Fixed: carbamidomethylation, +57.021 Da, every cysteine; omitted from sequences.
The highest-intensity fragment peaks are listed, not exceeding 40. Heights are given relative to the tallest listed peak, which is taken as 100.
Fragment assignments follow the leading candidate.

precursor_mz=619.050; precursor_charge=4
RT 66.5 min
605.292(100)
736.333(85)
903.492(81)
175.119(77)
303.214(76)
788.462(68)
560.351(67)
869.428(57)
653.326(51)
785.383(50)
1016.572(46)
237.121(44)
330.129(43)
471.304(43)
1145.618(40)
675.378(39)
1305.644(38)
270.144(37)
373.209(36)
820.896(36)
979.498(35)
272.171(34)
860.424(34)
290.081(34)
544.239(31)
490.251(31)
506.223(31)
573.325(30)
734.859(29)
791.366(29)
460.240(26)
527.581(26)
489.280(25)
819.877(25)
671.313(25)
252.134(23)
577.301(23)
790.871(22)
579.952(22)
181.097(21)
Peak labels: y1+ at 175.119 | y2+ at 303.214 | y4+ at 560.351 | y5+ at 675.378 | y6+ at 788.462 | y7+ at 903.492 | y8+ at 1016.572 | y9+ at 1145.618 | y10+ at 1305.644 | y10++ at 653.326 | y11++ at 734.859 | y12++ at 785.383 | y13++ at 820.896 | y14++ at 869.428 | y14+++ at 579.952 | b4+ at 506.223 | b5+ at 605.292 | b6+ at 736.333 | y14-H2O++ at 860.424 | a5+ at 577.301 | internal-PAT-H2O at 252.134 | internal-PAT at 270.144 | internal-CE at 290.081 | internal-DDV at 330.129
Best candidate: FKDDVMPATYCEIDLDKEKR [confident, 99%]
Modifications: only the fixed ones
Elemental formula: C107H169N27O36S2
Bond coverage: 15 of 19
Residues the ladder does not order: F1-D4, K17-E18

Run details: Sample organism: Homo sapiens. enzyme=trypsin. Fragmentation was done with HCD.